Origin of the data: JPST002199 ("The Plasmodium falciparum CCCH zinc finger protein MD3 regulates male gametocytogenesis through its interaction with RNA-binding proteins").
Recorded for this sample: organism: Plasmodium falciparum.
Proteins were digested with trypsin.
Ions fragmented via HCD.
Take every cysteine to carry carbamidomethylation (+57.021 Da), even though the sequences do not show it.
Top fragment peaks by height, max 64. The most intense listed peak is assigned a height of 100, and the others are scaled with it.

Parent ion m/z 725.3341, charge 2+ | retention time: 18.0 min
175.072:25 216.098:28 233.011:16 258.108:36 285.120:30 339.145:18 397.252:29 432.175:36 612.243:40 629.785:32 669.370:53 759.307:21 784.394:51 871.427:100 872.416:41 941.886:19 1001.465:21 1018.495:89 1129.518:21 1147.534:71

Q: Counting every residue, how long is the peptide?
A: Residue count: 13.

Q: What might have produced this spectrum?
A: SSQEFSDASNHIK
Probability: 99%

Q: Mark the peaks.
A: 175.072 b2, 216.098 int(SQ), 258.108 int(QE), 285.120 b3-H2O, 397.252 y3, 432.175 b4, 629.785 y11-NH3(2+), 669.370 y6, 784.394 y7, 871.427 y8, 1001.465 y9-NH3, 1018.495 y9, 1129.518 y10-H2O, 1147.534 y10

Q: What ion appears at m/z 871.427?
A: That peak, m/z 871.427, is y8: the last 8 residues (SDASNHIK), charge 1+.

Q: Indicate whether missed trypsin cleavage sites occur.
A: The peptide contains none.